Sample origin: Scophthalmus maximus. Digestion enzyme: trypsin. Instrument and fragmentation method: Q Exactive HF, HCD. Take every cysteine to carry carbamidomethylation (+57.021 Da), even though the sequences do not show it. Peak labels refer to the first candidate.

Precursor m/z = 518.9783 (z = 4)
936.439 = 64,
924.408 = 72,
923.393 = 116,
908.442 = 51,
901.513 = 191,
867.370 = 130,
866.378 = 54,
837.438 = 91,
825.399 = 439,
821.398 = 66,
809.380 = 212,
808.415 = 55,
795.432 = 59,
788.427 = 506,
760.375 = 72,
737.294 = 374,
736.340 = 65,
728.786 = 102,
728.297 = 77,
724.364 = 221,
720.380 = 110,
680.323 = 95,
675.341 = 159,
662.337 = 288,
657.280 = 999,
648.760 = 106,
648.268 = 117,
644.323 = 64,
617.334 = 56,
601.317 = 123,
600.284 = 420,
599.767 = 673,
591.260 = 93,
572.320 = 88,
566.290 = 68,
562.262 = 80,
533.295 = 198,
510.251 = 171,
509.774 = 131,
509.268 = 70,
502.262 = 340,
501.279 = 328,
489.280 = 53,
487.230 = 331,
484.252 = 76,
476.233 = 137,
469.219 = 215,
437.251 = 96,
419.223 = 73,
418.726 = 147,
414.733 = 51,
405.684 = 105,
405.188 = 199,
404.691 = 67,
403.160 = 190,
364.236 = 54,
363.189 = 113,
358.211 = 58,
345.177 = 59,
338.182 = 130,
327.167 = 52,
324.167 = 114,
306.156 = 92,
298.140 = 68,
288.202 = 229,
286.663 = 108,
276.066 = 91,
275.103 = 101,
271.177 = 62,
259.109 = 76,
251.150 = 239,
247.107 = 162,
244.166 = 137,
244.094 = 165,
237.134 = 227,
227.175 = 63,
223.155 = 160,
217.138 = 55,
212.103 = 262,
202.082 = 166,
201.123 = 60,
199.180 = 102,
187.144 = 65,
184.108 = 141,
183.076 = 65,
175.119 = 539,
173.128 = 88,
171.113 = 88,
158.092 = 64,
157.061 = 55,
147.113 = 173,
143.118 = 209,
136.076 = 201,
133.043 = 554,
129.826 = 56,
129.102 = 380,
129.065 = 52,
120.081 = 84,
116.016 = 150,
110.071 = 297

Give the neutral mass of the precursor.
With 1.00728 as the proton mass, (m/z − 1.00728) × 4 = 2071.884 Da.

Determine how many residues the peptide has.
Its length is 16 residues.

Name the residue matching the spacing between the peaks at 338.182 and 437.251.
It works out to 99.069, which fits valine (V) (residue mass 99.068).

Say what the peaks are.
110.07 immonium H, 133.04 immonium C(cam), 136.08 immonium Y, 158.09 y1-NH3, 175.12 y1, 237.13 b2, 306.16 b3-H2O, 324.17 b3, 338.18 y2, 418.73 y6(2+), 437.25 y3, 469.22 b4-H2O, 476.23 y7(2+), 487.23 b4, 566.29 y4, 599.77 y9(2+), 657.28 y10(2+), 728.30 y11-H2O(2+), 728.79 y11-NH3(2+), 737.29 y11(2+)

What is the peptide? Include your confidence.
VHSYLCDCSDRNEVYR
Confidence in the match: very strong, 99%

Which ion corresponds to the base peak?
At m/z 657.280: y10(2+), corresponding to the last 10 residues (DCSDRNEVYR), charge 2+.

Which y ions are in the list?
y1, y2, y3, y4, y6, y7, y9, y10 and y11.